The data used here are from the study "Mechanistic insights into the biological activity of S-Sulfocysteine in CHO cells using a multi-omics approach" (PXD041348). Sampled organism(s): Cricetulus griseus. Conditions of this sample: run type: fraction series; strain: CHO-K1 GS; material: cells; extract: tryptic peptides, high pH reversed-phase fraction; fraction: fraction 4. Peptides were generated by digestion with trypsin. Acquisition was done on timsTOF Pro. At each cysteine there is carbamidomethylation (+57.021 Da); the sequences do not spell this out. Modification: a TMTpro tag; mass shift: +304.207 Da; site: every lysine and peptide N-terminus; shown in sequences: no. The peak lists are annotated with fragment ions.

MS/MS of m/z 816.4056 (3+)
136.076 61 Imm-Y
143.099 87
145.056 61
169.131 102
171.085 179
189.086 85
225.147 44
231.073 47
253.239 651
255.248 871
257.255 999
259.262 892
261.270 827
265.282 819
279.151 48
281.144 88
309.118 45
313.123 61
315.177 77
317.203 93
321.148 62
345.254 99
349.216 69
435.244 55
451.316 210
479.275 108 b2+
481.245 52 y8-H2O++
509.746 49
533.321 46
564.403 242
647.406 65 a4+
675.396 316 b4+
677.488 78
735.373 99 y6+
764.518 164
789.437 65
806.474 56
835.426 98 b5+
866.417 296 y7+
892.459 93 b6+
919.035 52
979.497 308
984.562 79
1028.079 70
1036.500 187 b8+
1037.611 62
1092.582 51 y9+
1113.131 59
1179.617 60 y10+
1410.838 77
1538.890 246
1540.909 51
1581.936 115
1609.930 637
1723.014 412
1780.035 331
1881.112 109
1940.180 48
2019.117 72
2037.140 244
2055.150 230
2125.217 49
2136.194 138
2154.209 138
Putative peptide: SSPVCGSGMTSLLMNSVYPR
Confidence: fairly high, 90%
Error: -1.2 ppm; Intensity explained: 12%; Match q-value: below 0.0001; Species: Cricetulus griseus; Precursor neutral mass: 2446.195 Da; Order not shown by the fragments: S1-S2, P3-V4, S7-G8, M9-T10, N15-R20
Another precursor seems to contribute: EVANAVVRPLGQALGTSSVAGSESLLK, 4+, precursor 816.22. Ions: y1+ 451.316, b2+ 533.321, y2+ 564.403, y3+ 677.488, y4+ 764.518, b5+ 789.437, y7+ 1037.611, b11+ 1410.838, b12+ 1538.890, b13+ 1609.930, b14+ 1723.014, b15+ 1780.035, b18+ 2055.150, b19+ 2154.209